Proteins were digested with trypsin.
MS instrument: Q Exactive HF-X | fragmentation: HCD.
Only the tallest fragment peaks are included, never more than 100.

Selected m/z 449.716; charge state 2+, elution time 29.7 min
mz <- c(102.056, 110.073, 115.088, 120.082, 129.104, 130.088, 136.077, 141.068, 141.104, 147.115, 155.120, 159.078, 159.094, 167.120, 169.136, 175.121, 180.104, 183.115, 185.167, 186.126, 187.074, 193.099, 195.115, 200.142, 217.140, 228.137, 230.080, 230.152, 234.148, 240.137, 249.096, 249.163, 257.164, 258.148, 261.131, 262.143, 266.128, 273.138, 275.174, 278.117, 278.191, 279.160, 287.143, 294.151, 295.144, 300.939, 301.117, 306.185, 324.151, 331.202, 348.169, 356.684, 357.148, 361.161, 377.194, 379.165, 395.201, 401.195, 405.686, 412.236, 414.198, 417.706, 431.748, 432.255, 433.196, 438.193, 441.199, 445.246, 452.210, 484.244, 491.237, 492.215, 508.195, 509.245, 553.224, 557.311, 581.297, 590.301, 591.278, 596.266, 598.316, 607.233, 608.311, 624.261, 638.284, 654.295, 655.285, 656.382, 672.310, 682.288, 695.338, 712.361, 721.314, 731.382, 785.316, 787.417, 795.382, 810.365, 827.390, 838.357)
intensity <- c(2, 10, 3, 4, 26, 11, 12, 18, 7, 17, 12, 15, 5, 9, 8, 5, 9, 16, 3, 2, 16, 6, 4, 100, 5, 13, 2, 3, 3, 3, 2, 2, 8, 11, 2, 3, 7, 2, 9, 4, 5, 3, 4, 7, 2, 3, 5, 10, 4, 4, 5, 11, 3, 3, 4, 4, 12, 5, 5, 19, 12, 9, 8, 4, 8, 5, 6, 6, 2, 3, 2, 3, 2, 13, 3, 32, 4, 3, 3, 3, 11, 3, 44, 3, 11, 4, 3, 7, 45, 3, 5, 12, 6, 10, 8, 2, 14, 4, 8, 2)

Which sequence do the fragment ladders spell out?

At charge 2+, a precursor m/z of 449.716 gives a neutral mass of 897.417 Da.

y ions: C-terminus first, starting mass water plus a proton (19.018):
y1 147.115: +128.097 = K
y2 275.174: +128.059 = Q
y3 412.236: +137.062 = H
y4 598.316: +186.080 = W
y5 712.361: +114.045 = N
y6 827.390: +115.029 = D
Final y -> MH+: 71.03 = A

b series, N-terminal end first, starting from the mass of a proton (1.007):
b? 187.074: +186.067 = a gap consistent with W, or A + D, or E + G
b? 301.117: +114.043 = N
b? 624.261: +323.144 = a gap consistent with H + W
MH+ less water exceeds the last b ion by 256.15, corresponding to a gap consistent with K + Q

Peptide match ADNWHQK; calc. mass 897.409 Da.

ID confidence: 0.99
Fragment ions:
| m/z | ion |
|---|---|
| 110.073 | H immonium |
| 129.104 | y1-H2O |
| 130.088 | y1-NH3 |
| 147.115 | y1 |
| 159.078 | a2 |
| 159.094 | W immonium |
| 187.074 | b2 |
| 257.164 | y2-H2O |
| 258.148 | y2-NH3 |
| 275.174 | y2 |
| 301.117 | b3 |
| 348.169 | y5-NH3²⁺ |
| 356.684 | y5²⁺ |
| 405.686 | y6-NH3²⁺ |
| 412.236 | y3 |
| 414.198 | y6²⁺ |
| 438.193 | internal-NWH |
| 441.199 | parent-NH3²⁺ |
| 452.210 | internal-WHQ |
| 553.224 | internal-DNWH |
| 596.266 | a5 |
| 598.316 | y4 |
| 607.233 | b5-NH3 |
| 624.261 | b5 |
| 695.338 | y5-NH3 |
| 712.361 | y5 |
| 810.365 | y6-NH3 |
| 827.390 | y6 |